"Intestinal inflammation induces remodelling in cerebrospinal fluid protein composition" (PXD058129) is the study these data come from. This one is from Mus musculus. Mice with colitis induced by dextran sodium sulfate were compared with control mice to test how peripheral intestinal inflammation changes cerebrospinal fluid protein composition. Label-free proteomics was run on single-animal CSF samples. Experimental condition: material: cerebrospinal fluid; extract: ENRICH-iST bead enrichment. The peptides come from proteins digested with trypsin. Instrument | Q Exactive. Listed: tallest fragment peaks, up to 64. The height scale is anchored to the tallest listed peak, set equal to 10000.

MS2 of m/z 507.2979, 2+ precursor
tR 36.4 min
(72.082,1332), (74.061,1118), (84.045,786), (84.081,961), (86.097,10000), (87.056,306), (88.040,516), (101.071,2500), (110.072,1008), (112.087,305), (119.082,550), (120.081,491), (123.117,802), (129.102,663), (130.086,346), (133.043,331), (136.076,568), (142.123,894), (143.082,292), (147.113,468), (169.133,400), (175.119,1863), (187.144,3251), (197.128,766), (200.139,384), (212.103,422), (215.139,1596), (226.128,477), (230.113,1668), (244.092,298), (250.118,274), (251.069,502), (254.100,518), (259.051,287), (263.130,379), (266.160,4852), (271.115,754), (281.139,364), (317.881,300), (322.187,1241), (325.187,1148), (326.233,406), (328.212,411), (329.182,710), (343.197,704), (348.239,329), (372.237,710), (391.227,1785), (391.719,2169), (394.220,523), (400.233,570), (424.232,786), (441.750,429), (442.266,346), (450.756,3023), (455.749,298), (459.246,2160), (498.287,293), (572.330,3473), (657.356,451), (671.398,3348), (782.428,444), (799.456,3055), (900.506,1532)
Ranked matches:
* ITQVLHFR (prob. 99%)
PTMs: none | Elemental formula: C47H76N14O11 | Monoisotopic mass: 1012.5818 Da | Precursor mass error: -0.5 ppm | Bonds covered: 7 of 7 | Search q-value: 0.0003 | Neutral mass: 1012.581 Da | Residues whose order the peaks leave open: none
Fragment ions: 175.119 (y1), 322.187 (y2), 459.246 (y3), 572.330 (y4), 671.398 (y5), 799.456 (y6), 400.233 (y6^2), 900.506 (y7), 450.756 (y7^2), 215.139 (b2), 343.197 (b3), 442.266 (b4), 782.428 (y6-NH3), 391.719 (y6-NH3^2), 441.750 (y7-H2O^2), 197.128 (b2-H2O), 325.187 (b3-H2O), 187.144 (a2), 212.103 (internal TQ-H2O), 230.113 (internal TQ), 329.182 (internal TQV), 72.082 (imm V), 74.061 (imm T), 84.045 (imm Q-NH3), 86.097 (imm L/I), 101.071 (imm Q), 110.072 (imm H), 112.087 (imm R-NH3), 120.081 (imm F)